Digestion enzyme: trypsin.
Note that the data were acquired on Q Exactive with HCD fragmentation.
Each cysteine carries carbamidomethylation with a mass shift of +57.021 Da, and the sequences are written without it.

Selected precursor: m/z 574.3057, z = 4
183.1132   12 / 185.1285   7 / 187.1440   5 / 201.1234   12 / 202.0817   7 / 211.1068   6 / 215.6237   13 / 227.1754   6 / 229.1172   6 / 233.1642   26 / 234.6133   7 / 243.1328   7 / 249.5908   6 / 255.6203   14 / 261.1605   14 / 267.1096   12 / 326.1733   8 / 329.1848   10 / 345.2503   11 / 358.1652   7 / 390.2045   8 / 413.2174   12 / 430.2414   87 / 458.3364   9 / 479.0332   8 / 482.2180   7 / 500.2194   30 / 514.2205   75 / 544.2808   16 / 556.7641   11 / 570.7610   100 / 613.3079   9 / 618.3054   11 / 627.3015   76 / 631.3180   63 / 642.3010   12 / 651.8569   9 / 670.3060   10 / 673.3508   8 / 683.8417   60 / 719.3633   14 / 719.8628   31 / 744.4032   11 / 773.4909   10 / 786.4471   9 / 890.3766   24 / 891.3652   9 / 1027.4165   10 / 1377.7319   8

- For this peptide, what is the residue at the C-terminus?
  Arginine, written R.

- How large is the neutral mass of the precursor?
  It is 2293.194 Da, since (m/z − 1.00728) × 4 gives that value.

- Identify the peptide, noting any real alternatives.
  HEFM[+15.9949]TVEHLLLALLSNPSAR (confidence 99%)

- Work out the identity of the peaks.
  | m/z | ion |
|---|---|
| 183.1132 | TV-H2O internal |
| 185.1285 | LA internal |
| 201.1234 | TV internal |
| 202.0817 | SN internal |
| 211.1068 | VE-H2O internal |
| 215.6237 | y4++ |
| 227.1754 | LL internal |
| 229.1172 | VE internal |
| 267.1096 | b2 |
| 413.2174 | y4-NH3 |
| 430.2414 | y4 |
| 514.2205 | b8++ |
| 544.2808 | y5 |
| 570.7610 | b9++ |
| 613.3079 | y6-H2O |
| 618.3054 | b10-H2O++ |
| 627.3015 | b10++ |
| 631.3180 | y6 |
| 683.8417 | b11++ |
| 719.3633 | b12++ |
| 744.4032 | y7 |
| 890.3766 | b7 |
| 1027.4165 | b8 |